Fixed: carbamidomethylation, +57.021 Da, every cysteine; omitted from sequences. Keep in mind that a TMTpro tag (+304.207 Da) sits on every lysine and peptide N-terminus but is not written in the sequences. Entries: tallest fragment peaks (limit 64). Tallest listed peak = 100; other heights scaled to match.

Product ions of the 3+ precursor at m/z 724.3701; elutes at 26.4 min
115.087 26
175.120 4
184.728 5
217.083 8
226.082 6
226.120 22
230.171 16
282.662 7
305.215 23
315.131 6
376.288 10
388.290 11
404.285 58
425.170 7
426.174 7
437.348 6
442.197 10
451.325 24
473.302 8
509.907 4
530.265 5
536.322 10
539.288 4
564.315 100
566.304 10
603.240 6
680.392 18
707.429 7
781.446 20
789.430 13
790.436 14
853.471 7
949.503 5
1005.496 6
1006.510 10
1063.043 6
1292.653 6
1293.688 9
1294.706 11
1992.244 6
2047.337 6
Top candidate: VCPQTDAENATDNK (99%)
Molecular formula: C77[13C]14H149N21[15N]4O33S
Backbone bonds with an ion: 7 of 13
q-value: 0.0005
Protein match: Kinesin-like protein KIF21A (Kif21a, Q9QXL2)
Location: 239-252
Taxon: Mus musculus
What each peak is: 217.083 (int TD); 226.120 (int PQ); 305.215 (cleaved tag); 315.131 (int AEN); 376.288 (a(1)); 404.285 (b(1)); 442.197 (int PQTD); 451.325 (y(1)); 536.322 (a(2)); 539.288 (y(7)-H2O^2); 564.315 (b(2)); 680.392 (y(3)); 781.446 (y(4)); 789.430 (b(4)); 949.503 (y(6)-NH3); 1005.496 (b(6))

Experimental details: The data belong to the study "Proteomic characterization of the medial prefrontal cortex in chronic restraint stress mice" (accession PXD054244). In terms of species, the sample is from Mus musculus. Chronic restraint stress was used to model depression in mice, and proteins of the medial prefrontal cortex were compared between stressed and control mice by TMT-labelled quantitative proteomics. Differential proteins were analysed for functional enrichment, pointing to synaptic function, autophagy and Wnt2b/beta-catenin signalling. Protease: trypsin. Instrument used: Orbitrap Fusion Lumos.